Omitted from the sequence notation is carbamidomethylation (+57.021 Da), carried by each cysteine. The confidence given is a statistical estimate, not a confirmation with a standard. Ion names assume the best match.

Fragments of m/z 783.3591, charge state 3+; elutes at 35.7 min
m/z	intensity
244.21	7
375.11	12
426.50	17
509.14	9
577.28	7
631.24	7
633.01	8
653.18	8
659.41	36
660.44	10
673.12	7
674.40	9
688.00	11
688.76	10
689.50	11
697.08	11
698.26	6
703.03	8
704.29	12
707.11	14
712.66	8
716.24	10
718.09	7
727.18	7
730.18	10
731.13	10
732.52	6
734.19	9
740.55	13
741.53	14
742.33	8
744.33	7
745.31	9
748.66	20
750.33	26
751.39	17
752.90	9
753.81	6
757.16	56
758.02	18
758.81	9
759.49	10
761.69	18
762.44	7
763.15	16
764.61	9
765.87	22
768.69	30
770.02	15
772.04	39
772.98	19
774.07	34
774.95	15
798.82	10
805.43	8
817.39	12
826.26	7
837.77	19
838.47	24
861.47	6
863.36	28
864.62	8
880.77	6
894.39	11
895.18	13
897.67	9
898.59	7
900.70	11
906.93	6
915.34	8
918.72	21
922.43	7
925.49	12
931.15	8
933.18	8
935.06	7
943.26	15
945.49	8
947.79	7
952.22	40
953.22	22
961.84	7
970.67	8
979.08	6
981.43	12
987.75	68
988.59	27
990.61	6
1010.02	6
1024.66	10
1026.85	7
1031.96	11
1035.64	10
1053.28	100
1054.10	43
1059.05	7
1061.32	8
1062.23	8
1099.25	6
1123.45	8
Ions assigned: 741.53 y7, 659.41 y12²⁺, 716.24 y13²⁺ +L, 837.77 y15²⁺ +ED, 894.39 y16²⁺ +L, 952.22 y17²⁺ +D, 987.75 y18²⁺ +A, 1053.28 y19²⁺ +M, 244.21 b2 +NE, 375.11 b3 +M, 674.40 b6 +ADL, 740.55 b13²⁺, 1059.05 b19²⁺
Top hit: NEMADLEDLGFLMQPHTSSGR [very strong]
Calculated monoisotopic mass: 2347.0573 Da | Precursor mass error: -0.8 ppm | Backbone bonds with an ion: 10 of 20 | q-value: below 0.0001 | Protein: Heat-inducible transcription repressor HrcA (hrcA, A0AAC9QTU8) | Stretches of unproven order: N1-E2, E7-D8, G10-M13, P15-S19, G20-R21

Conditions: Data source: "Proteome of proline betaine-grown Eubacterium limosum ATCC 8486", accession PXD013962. The analysed material came from Eubacterium limosum. Recorded for this sample: strain: ATCC 8486; material: cells; medium: defined medium with 50 mM proline betaine; treatment: growth substrate proline betaine. Digest: trypsin. Mass spectrometer: Orbitrap Fusion. Low-resolution MS/MS; allow 0.5 m/z on fragment masses.